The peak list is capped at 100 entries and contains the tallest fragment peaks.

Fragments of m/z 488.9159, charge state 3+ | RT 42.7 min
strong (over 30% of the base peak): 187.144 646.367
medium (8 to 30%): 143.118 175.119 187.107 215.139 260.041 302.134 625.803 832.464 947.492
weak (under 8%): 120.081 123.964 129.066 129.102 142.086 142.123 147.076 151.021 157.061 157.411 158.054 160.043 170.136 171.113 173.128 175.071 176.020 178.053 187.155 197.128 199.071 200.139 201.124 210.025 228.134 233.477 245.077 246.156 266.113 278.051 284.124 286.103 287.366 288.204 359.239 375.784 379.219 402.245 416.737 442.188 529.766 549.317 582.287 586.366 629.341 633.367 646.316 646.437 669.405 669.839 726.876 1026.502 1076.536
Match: TISSEDK(+58.01)PFNLR [fair]
Measured neutral mass: 1463.726 Da
Peak labels: 175.119 -> y1, 288.204 -> y2, 402.245 -> y3, 549.317 -> y4, 646.367 -> y5, 832.464 -> y6, 416.737 -> y6^2, 947.492 -> y7, 1076.536 -> y8, 582.287 -> y9^2, 625.803 -> y10^2, 215.139 -> b2, 629.341 -> y5-NH3, 529.766 -> y8-H2O^2, 197.128 -> b2-H2O, 187.144 -> a2, 147.076 -> internal SS-CO, 157.061 -> internal SS-H2O, 173.128 -> internal IS-CO, 175.071 -> internal SS, 200.139 -> internal NL-CO, 201.124 -> internal IS, 228.134 -> internal NL, 245.077 -> internal ED, 302.134 -> internal DK(+58.01), 120.081 -> immonium F

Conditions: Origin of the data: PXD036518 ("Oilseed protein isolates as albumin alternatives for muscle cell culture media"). Digestion of the proteins employed trypsin. MS instrument: Orbitrap Exploris 480 | fragmentation: HCD.